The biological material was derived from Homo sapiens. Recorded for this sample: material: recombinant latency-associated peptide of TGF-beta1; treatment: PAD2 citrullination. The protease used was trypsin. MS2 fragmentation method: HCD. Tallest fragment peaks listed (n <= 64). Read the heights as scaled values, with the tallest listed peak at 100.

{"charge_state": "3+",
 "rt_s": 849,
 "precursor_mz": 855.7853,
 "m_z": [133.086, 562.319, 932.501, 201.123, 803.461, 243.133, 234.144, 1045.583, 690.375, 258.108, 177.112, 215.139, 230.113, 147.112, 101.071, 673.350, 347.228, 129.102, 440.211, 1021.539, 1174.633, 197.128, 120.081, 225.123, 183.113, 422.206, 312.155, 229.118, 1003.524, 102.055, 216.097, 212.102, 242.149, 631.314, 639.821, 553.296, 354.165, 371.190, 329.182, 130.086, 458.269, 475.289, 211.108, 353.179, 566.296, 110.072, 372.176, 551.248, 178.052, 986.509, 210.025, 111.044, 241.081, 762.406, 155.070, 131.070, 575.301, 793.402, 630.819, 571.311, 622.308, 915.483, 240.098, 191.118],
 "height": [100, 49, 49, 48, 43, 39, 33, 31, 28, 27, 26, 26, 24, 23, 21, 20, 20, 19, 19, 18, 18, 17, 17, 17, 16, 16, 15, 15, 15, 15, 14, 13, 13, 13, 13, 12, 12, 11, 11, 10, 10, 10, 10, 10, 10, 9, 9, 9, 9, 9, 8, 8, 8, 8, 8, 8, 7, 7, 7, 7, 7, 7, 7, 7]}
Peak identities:
101.07  imm(Q)
102.06  a1
110.07  imm(H)
129.10  y1-H2O
130.09  y1-NH3
147.11  y1
201.12  a2
211.11  b2-H2O
212.10  int TQ-H2O
215.14  int EL-CO
216.10  int QS
225.12  int EL-H2O
229.12  b2
230.11  int TQ
234.14  y2
240.10  int QE-H2O
242.15  int QL
243.13  int EL
258.11  int QE
312.16  b3-H2O
329.18  int VTQ
347.23  y3
353.18  int QEL-H2O
354.17  int ELE-H2O
371.19  int QEL
372.18  int ELE
440.21  b4-H2O
475.29  y4
553.30  b5-H2O
562.32  y5
566.30  b10-H2O²⁺
571.31  b5
575.30  b10²⁺
630.82  b11-H2O²⁺
631.31  b11-NH3²⁺
639.82  b11²⁺
673.35  y6-NH3
690.38  y6
803.46  y7
915.48  y8-NH3
932.50  y8
1003.52  b9-H2O
1021.54  b9
1045.58  y9
1174.63  y10
Call: EVTQLR(+0.98)HGVQELEIELQSQLSK
How sure: 70%
Alternatives: EVTQ(+0.98)LRHGVQELEIELQSQLSK (prob. 15%); EVTQLRHGVQ(+0.98)ELEIELQSQLSK (prob. 10%)
From protein: Keratin, type I cytoskeletal 9 (KRT9, P35527)
Protein positions: 369-390
Species: Homo sapiens
Precursor neutral mass: 2564.334 Da